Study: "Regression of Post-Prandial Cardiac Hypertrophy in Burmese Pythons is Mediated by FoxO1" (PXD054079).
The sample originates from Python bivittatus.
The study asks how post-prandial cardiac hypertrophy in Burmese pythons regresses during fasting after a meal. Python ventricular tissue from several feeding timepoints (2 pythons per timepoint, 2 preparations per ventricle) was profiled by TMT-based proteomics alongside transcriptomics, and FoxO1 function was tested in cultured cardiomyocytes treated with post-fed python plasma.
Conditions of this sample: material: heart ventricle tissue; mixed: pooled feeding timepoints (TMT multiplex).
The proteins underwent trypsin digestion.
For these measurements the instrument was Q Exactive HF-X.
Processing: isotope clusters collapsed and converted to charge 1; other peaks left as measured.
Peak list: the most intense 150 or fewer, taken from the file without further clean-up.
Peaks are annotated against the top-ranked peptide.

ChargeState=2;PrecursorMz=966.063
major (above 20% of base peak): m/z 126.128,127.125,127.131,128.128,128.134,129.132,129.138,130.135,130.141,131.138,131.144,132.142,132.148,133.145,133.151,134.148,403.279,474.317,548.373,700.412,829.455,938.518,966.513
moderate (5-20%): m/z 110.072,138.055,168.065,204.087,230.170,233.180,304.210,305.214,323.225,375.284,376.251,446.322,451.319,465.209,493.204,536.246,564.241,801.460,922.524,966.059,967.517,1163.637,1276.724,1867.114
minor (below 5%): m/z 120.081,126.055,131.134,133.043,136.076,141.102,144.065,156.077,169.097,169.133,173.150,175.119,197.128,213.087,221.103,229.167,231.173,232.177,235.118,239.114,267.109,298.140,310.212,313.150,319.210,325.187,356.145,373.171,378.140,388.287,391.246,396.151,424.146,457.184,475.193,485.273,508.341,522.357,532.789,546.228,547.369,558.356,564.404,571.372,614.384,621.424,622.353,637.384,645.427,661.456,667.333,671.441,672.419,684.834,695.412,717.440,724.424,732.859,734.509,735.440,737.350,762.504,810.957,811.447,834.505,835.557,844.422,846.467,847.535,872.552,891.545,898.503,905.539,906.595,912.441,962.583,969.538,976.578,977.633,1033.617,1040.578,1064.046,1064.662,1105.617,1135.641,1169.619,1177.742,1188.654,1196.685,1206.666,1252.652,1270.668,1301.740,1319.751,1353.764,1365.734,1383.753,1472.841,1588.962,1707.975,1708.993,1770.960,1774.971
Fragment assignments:
| m/z | ion |
|---|---|
| 451.32 | y1+ +K[TMTpro] |
| 548.37 | y2+ +P |
| 661.46 | y3+ +I |
| 762.50 | y4+ +T |
| 891.55 | y5+ +E |
| 962.58 | y6+ +A |
| 1033.62 | y7+ +A |
| 1196.69 | y8+ +Y |
| 376.25 | b1+ +[TMTpro]-A |
| 622.35 | b3+ +VM[Oxidation] |
| 735.44 | b4+ +L |
| 898.50 | b5+ +Y |
| 969.54 | b6+ +A |
| 1040.58 | b7+ +A |
| 1169.62 | b8+ +E |
| 1270.67 | b9+ +T |
| 1383.75 | b10+ +I |
| 558.36 | b3-CH4SO+ |
| 671.44 | b4-CH4SO+ |
| 834.51 | b5-CH4SO+ |
| 905.54 | b6-CH4SO+ |
| 976.58 | b7-CH4SO+ |
| 1105.62 | b8-CH4SO+ |
| 1206.67 | b9-CH4SO+ |
| 1252.65 | b9-H2O+ |
| 1319.75 | b10-CH4SO+ |
| 1365.73 | b10-H2O+ |
| 966.06 | precursor++ |
| 136.08 | immonium Y |
| 305.21 | intact tag |
| 126.13 | reporter ion |
| 127.13 | reporter ion |
| 127.13 | reporter ion |
| 128.13 | reporter ion |
| 128.13 | reporter ion |
| 129.13 | reporter ion |
| 129.14 | reporter ion |
| 130.14 | reporter ion |
| 130.14 | reporter ion |
| 131.13 | reporter ion |
| 131.14 | reporter ion |
| 131.14 | reporter ion |
| 132.14 | reporter ion |
| 132.15 | reporter ion |
| 133.15 | reporter ion |
| 133.15 | reporter ion |
| 134.15 | reporter ion |
Proposed sequence: [TMTpro]-AVM[Oxidation]LYAAETIPK[TMTpro]
Posterior probability: 99%
Close rivals: none
Theoretical neutral mass: 1930.1095 Da
Matched intensity: 53%
Source protein: Signal recognition particle 19 kDa protein (SRP19, A0A9F2WDS6)
Precursor neutral mass: 1930.111 Da